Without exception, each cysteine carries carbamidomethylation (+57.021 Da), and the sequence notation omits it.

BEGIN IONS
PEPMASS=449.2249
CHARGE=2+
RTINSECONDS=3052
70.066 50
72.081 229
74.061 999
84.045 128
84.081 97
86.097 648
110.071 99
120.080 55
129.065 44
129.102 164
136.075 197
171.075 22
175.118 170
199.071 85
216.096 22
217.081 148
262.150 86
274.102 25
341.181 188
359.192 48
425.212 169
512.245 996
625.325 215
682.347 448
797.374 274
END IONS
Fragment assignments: 175.118 (y1); 262.150 (y2); 425.212 (y3); 512.245 (y4); 625.325 (y5); 682.347 (y6); 216.096 (b2); 199.071 (b2-NH3); 74.061 (a1); 86.097 (imm. L/I); 136.075 (imm. Y)
Ranking:
1. TNGLSYSR 0.99
PTMs: none
Monoisotopic mass: 896.4352 Da
Precursor error: +0.1 ppm
Bond coverage: 6 of 7
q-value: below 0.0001
From protein: Large ribosomal subunit protein bL20 (rplT, Q88K24)
Protein positions: 71-78
Organism: Pseudomonas putida
Order taken from the database: T1-N2

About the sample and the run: This one is from Pseudomonas putida KT2440. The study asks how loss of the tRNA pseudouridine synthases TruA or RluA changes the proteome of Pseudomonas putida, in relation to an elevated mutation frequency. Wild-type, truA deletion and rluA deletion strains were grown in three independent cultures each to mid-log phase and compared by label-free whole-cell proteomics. Conditions of this sample: strain: PaW85 (KT2440 isogenic); material: whole cells; genotype: rluA deletion; medium: M9 glucose + casamino acids; time: mid-log phase. Enzymatic digestion was performed using trypsin. MS used: LTQ Orbitrap XL.